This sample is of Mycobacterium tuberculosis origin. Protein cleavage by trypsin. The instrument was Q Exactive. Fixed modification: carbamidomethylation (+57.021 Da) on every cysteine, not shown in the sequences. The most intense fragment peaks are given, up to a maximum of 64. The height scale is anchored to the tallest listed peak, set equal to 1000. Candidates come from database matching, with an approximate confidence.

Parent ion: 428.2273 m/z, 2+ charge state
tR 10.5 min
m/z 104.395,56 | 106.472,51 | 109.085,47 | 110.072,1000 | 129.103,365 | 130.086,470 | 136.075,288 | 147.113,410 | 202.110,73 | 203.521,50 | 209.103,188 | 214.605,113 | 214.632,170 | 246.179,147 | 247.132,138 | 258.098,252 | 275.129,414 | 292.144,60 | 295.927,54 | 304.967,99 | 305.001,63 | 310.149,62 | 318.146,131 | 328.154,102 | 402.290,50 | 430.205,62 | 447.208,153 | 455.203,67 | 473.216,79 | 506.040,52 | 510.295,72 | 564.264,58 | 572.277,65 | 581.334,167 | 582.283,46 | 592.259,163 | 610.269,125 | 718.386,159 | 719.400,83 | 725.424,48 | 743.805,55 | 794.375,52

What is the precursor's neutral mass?
854.440 Da, obtained as 2 × (m/z − 1.00728).

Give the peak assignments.
m/z 147.11: y1
m/z 246.18: y2
m/z 510.30: y4
m/z 581.33: y5
m/z 718.39: y6
m/z 275.13: b2
m/z 447.21: b4
m/z 610.27: b5
m/z 129.10: y1-H2O
m/z 130.09: y1-NH3
m/z 328.15: b3-H2O
m/z 592.26: b5-H2O
m/z 247.13: a2
m/z 209.10: internal HA
m/z 310.15: internal HAT
m/z 473.22: internal HATY
m/z 110.07: imm H
m/z 136.08: imm Y

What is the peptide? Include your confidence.
1) HHATYVK	very strong, 99%

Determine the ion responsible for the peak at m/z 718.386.
Ion: y6. m/z: 718.386. Corresponds to the last 6 residues (HATYVK), charge 1+.

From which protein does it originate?
Superoxide dismutase [Fe] (sodB, P9WGE7), residues 32 to 38.

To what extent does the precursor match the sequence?
The deviation from the calculated m/z of 428.2272 is +0.2 ppm.

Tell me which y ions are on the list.
y1, y2, y4, y5 and y6.